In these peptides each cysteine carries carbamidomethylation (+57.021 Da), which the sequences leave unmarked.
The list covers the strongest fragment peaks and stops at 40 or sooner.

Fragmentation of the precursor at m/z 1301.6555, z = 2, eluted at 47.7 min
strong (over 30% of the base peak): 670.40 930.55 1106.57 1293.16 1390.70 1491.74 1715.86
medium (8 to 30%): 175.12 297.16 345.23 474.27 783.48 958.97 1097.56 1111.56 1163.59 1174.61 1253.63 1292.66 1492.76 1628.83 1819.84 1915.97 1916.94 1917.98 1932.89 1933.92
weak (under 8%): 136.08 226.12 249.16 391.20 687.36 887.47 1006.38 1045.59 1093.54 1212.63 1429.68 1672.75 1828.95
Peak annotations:
m/z 175.12: y_1 +R
m/z 345.23: y_3 +AV
m/z 474.27: y_4 +E
m/z 670.40: y_6 +PV
m/z 783.48: y_7 +L
m/z 930.55: y_8 +F
m/z 1045.59: y_9 +D
m/z 1174.61: y_10 +E
m/z 1390.70: y_12 +SE
m/z 1491.74: y_13 +T
m/z 1628.83: y_14 +H
m/z 1715.86: y_15 +S
m/z 1828.95: y_16 +L
m/z 1915.97: y_17 +S
m/z 1106.57: y_20 2+ +PQA
m/z 1163.59: y_21 2+ +N
m/z 391.20: b_3 +YLN
m/z 687.36: b_6 +PQA
m/z 887.47: b_8 +SL
m/z 1111.56: b_10 +SH
m/z 1212.63: b_11 +T
m/z 1672.75: b_15
m/z 1819.84: b_16 +F
m/z 1932.89: b_17 +L
m/z 1097.56: y_20-H2O 2+
m/z 1093.54: b_10-H2O
m/z 249.16: a_2
m/z 1292.66: precursor-H2O 2+
m/z 1293.16: precursor-NH3 2+
m/z 226.12: internal PQ
m/z 297.16: internal PQA
m/z 136.08: Y immonium
Peptide call: YLNPQASLSHTSEEDFLPVEAVR (prob. 99%)
PTMs: none
Chemical formula: C115H176N30O39
Calculated mass: 2601.2711 Da
Precursor mass error: +9.7 ppm
From protein: Uncharacterized protein C6orf118 (C6orf118, Q5T5N4)
Residues: 131-153

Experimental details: Sample species: Homo sapiens. The protease here was trypsin. The data were collected using HCD fragmentation.